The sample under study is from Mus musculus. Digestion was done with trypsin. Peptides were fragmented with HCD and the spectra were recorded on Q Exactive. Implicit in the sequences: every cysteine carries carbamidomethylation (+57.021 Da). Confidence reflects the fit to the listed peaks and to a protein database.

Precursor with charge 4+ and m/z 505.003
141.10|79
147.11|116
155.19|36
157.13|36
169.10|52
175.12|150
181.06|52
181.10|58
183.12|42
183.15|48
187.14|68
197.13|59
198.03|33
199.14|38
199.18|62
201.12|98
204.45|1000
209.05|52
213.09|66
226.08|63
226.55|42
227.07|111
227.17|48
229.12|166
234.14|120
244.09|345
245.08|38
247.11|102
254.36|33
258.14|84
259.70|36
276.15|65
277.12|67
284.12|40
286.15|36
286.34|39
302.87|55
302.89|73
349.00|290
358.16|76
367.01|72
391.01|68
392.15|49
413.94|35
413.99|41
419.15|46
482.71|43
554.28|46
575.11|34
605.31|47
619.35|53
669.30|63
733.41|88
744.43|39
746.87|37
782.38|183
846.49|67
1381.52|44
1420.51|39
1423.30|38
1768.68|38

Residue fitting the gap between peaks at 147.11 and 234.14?
The observed gap, 87.03, agrees with the residue mass of serine (S), 87.03.

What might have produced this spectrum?
DQLPADECNKLKEEISK
Posterior probability: 99%
Other possibilities: none close

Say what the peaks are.
m/z 147.11: y1
m/z 234.14: y2
m/z 605.31: y5
m/z 733.41: y6
m/z 846.49: y7
m/z 746.87: y12++
m/z 782.38: y13++
m/z 554.28: y14+++
m/z 244.09: b2
m/z 226.08: b2-H2O
m/z 227.07: b2-NH3
m/z 284.12: internal-PAD

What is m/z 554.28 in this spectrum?
m/z 554.28 is labelled y14+++, which refers to the last 14 residues (PADECNKLKEEISK), charge 3+.